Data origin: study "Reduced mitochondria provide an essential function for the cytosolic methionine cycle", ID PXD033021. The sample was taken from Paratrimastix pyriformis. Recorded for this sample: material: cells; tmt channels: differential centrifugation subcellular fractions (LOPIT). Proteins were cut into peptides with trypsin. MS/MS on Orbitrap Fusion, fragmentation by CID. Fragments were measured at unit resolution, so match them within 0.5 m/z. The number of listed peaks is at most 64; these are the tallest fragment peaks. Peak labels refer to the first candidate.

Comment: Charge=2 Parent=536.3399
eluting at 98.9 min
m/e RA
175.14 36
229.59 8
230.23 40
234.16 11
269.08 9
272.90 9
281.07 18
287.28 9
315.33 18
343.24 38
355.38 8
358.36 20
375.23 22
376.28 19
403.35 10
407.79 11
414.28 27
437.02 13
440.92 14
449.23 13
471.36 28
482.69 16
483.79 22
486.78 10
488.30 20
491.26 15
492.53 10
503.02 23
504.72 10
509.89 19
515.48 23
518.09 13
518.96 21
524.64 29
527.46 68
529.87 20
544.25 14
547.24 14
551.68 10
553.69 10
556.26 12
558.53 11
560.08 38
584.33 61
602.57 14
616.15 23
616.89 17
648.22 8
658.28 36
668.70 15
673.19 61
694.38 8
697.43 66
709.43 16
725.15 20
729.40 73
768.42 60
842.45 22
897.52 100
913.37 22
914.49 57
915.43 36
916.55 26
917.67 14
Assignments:
mz,ion
175.14,y1
375.23,y3
488.30,y4
658.28,y6
729.40,y7
343.24,b1
414.28,b2
471.36,b3
584.33,b4
697.43,b5
768.42,b6
897.52,b7
315.33,a1
527.46,precursor-H2O++
Best candidate: [TMT6plex]-LAGLLAER
Match probability: 0.99
Theoretical neutral mass: 1070.6651 Da
Share of listed intensity explained: 42%
Bond coverage: 7 of 7
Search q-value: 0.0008
Protein's organism: Paratrimastix pyriformis
Observed mass: 1070.665 Da
Residues the ladder does not order: none